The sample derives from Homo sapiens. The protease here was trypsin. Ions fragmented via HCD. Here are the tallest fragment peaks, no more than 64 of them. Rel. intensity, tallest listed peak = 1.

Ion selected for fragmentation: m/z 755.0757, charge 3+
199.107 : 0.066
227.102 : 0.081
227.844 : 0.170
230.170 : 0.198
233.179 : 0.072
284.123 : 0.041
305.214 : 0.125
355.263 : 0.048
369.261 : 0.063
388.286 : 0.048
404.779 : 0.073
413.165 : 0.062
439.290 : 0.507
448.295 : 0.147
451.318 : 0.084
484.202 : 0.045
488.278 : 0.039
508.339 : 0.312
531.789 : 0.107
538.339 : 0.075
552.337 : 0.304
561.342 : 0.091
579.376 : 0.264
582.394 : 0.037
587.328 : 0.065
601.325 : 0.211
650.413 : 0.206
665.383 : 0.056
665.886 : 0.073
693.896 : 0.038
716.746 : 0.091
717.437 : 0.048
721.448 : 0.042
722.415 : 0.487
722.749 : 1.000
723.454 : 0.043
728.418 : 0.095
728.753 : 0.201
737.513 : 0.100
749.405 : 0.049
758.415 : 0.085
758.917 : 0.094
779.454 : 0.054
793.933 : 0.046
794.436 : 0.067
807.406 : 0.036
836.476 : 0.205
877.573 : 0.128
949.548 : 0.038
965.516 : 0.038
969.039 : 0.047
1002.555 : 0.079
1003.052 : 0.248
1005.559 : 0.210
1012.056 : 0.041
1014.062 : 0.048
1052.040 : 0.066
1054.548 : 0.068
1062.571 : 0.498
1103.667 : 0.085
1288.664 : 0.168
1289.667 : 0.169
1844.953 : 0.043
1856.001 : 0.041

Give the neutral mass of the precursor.
It is 2262.205 Da, since (m/z − 1.00728) × 3 gives that value.

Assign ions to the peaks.
y1 +K[+304.2071]: 451.318
y2 +G: 508.339
y3 +A: 579.376
y4 +A: 650.413
y5 +E: 779.454
y6 +G: 836.476
y7 +E: 965.516
y8 +P: 1062.571
y8 2+: 531.789
y10 +PE: 1288.664
b1 +[+304.2071]-K[+304.2071]: 737.513
b1 2+: 369.261
b2 2+ +A: 404.779
b3 2+ +S[+79.9663]: 488.278
b5 2+ +PE: 601.325
b9 2+: 807.406
b3-H3PO4: 877.573
b3-H3PO4 2+: 439.290
b5-H3PO4: 1103.667
b5-H3PO4 2+: 552.337
b7-H3PO4 2+: 665.383
b8-H3PO4 2+: 693.896
b9-H3PO4 2+: 758.415
b10-H3PO4 2+: 793.933
p-H3PO4 3+: 722.415
internal PE-CO: 199.107
internal PE: 227.102
internal PEG: 284.123
internal EPEG: 413.165
internal PEGEA: 484.202
whole tag: 305.214
b7-H3PO4 2+ 13C: 665.886
p-H3PO4 3+ 13C: 722.749
b9-H3PO4 2+ 13C: 758.917
b10-H3PO4 2+ 13C: 794.436
y10 13C: 1289.667

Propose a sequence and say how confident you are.
[+304.2071]-K[+304.2071]AS[+79.9663]PEPEGEAAGK[+304.2071], high, 99%

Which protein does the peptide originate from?
Interferon regulatory factor 2-binding protein 1 (IRF2BP1, Q8IU81), residues 382 to 394.

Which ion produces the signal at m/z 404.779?
The annotation at m/z 404.779 is b2 2+, which stands for the first 2 residues (KA), charge 2+.

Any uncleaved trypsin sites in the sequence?
The peptide has 1, after K1.